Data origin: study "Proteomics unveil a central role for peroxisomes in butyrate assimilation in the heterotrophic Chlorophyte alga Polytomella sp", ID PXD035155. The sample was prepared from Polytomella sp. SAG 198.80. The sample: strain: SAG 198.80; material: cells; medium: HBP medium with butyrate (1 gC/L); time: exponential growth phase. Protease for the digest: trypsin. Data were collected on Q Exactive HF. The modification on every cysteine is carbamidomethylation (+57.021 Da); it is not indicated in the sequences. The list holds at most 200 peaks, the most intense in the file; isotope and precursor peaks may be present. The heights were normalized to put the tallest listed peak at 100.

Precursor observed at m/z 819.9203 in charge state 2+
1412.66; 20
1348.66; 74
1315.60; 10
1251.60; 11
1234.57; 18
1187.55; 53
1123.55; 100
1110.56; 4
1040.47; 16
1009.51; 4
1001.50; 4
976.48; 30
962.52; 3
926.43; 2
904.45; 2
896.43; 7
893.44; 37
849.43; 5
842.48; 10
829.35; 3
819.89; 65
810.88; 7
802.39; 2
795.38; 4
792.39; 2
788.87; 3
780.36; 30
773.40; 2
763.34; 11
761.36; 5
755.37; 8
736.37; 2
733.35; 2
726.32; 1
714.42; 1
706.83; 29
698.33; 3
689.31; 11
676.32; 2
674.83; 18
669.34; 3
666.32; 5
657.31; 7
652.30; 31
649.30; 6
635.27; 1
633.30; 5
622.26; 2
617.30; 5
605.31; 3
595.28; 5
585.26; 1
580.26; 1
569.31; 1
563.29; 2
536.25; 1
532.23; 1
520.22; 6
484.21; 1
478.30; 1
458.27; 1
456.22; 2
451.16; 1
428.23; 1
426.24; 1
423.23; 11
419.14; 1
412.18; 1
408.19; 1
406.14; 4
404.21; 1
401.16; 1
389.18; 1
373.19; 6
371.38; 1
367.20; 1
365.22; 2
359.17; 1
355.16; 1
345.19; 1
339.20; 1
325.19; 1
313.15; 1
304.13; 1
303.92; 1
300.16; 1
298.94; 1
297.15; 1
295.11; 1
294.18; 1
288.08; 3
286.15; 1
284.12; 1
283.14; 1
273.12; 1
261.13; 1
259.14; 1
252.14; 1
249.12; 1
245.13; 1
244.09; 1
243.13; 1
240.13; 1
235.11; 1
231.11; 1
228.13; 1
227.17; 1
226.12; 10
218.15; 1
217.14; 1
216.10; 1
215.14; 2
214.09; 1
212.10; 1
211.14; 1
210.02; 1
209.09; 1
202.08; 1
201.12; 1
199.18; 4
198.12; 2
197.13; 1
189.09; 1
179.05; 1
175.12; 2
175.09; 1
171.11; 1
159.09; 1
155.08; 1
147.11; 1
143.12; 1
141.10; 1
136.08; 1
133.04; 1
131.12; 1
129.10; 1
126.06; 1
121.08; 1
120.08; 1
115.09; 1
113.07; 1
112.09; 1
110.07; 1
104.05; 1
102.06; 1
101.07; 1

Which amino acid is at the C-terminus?
That is arginine (R).

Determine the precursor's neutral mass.
Take the m/z, subtract 1.00728, multiply what remains by 2, and you get 1637.826 Da.

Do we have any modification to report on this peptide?
Yes, the peptide has oxidation on M6.

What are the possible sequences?
IIPQFM[Oxidation]LQGGDFTR - 99%

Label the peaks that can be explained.
175.12 y1; 423.23 y3; 595.28 y5; 652.30 y6; 780.36 y7; 893.44 y8; 1040.47 y9; 1187.55 y10; 1315.60 y11; 1412.66 y12; 706.83 y12^2; 227.17 b2; 259.14 y2-NH3; 635.27 y6-NH3; 763.34 y7-NH3; 976.48 y9-CH4SO; 1123.55 y10-CH4SO; 1251.60 y11-CH4SO; 649.30 y11-H2O^2; 1348.66 y12-CH4SO; 674.83 y12-CH4SO^2; 199.18 a2; 339.20 int IPQ; 373.19 int PQF; 408.19 int FM[Oxidation]L; 520.22 int PQFM[Oxidation]; 536.25 int QFM[Oxidation]L; 633.30 int PQFM[Oxidation]L; 761.36 int PQFM[Oxidation]LQ; 101.07 imm. Q; 104.05 imm. M; 112.09 imm. R-NH3; 120.08 imm. F; 121.08 imm. F iso1
Probably co-isolated: DGDLQTITSDDIFAK (2+, m/z 819.90): 147.11 y1; 218.15 y2; 288.08 b3; 365.22 y3; 401.16 b4; 478.30 y4; 795.38 y7; 896.43 y8; 1110.56 y10